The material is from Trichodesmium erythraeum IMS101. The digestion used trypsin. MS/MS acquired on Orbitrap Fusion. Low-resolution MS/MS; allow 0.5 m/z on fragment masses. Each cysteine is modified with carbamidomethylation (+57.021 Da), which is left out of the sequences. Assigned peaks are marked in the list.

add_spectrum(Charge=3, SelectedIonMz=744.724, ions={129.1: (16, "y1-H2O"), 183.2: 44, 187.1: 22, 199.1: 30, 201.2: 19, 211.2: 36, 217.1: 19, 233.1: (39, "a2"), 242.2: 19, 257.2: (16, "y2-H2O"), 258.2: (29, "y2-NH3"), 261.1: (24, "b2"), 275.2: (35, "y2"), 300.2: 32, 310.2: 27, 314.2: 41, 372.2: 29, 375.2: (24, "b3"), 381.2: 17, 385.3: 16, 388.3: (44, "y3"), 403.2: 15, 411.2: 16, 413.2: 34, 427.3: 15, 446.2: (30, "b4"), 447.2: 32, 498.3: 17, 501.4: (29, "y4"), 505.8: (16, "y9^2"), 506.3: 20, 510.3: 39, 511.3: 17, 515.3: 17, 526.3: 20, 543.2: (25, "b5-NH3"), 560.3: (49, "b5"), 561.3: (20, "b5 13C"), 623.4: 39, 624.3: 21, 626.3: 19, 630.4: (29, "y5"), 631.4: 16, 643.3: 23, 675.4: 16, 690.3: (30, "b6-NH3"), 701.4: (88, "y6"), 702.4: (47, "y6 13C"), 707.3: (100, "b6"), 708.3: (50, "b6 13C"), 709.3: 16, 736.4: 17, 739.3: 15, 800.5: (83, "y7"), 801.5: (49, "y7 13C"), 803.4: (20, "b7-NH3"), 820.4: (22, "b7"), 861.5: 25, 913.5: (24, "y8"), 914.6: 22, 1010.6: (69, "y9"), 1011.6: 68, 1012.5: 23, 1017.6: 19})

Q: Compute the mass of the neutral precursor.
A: Result 2231.150 Da; calc: (m/z − 1.00728) × 3.

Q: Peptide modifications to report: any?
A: Yes. To report: oxidation on M1.

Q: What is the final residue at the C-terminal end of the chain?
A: Lysine, symbol K.

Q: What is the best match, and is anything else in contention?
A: M(ox)INANFLADTDPLVAEIIQK, probability 99%

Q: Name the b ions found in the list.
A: b2, b3, b4, b5, b6 and b7.

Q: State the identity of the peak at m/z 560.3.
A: m/z 560.3 is assigned as b5, that is, the first 5 residues (MINAN), charge 1+.

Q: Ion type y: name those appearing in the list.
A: y2, y3, y4, y5, y6, y7, y8 and y9.